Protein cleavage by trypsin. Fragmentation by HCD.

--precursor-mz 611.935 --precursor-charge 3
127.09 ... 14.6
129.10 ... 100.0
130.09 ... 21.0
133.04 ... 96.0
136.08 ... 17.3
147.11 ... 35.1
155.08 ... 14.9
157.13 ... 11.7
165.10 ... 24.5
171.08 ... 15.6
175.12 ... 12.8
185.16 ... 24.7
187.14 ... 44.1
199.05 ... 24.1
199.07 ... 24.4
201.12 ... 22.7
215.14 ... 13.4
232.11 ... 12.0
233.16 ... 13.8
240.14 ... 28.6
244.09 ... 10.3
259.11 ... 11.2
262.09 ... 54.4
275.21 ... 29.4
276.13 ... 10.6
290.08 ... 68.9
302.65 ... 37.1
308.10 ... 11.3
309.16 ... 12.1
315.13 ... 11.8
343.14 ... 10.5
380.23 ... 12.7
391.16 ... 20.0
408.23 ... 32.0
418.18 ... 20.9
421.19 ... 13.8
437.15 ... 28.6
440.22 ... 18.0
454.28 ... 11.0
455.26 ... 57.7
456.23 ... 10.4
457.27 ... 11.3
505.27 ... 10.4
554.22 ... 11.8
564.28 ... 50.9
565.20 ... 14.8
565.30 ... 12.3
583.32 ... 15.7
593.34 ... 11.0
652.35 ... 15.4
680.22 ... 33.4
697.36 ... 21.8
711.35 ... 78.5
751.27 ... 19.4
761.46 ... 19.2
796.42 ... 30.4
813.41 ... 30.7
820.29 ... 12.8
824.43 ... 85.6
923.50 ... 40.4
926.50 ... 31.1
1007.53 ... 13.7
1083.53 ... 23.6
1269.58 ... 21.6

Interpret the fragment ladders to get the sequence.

In neutral form, the 3+ precursor at m/z 611.935 has a mass of 1832.783 Da.

y ladder (C-terminus first), start = water + proton (19.018):
y1 147.11: +128.09 = K
y2 275.21: +128.10 = K
y4 564.28: +289.07 = a gap (could be C(+57.02) + E, in either order)
y5 711.35: +147.07 = F
y6 824.43: +113.08 = L/I
y7 923.50: +99.07 = V
y8 1083.53: +160.03 = C(+57.02)
y10 1269.58: +186.05 = a gap (could be A + D, or E + G, in either order)
What remains between the final y ion and the whole peptide (MH+)? 564.21 = a stretch of undetermined residues

b ions in order from the N-terminus, measured from a proton (1.007):
b2 290.08: +289.07 = a gap (could be C(+57.02) + E, in either order)
b3 437.15: +147.07 = F
b4 565.20: +128.05 = Q
b5 680.22: +115.02 = D
b6 751.27: +71.05 = A

So far the sequence reads <289.07>FQDAC[Carbamidomethyl]VLF<289.07>KK, with masses in place of the unread parts. I and L are not distinguished.

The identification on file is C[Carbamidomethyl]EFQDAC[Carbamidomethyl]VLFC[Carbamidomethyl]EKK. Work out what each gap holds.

289.07 Da is C[Carbamidomethyl]E, whose residues add up to 289.073.
289.07 Da is C[Carbamidomethyl]E, whose residues add up to 289.073.
Total: 1832.790 Da calculated, 1832.783 Da from the precursor.

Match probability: 99%
Fragment matches: y1 (147.11) | y2 (275.21) | y4 (564.28) | y5 (711.35) | y6 (824.43) | y7 (923.50) | y8 (1083.53) | y10 (1269.58) | b2 (290.08) | b3 (437.15) | b4 (565.20) | b5 (680.22) | b6 (751.27) | y1-H2O (129.10) | y1-NH3 (130.09) | a1 (133.04) | a2 (262.09) | internal QD (244.09) | internal FQ (276.13) | internal FC[Carbamidomethyl] (308.10) | internal QDA (315.13) | internal FQD (391.16) | internal C[Carbamidomethyl]EK (418.18) | internal LFC[Carbamidomethyl] (421.19)
Probable second peptide in the scan: DLKPENVLLTEEGHIK/3 at m/z 612.34, with y4 (454.28) | y5 (583.32) | b7 (796.42) | y7 (813.41)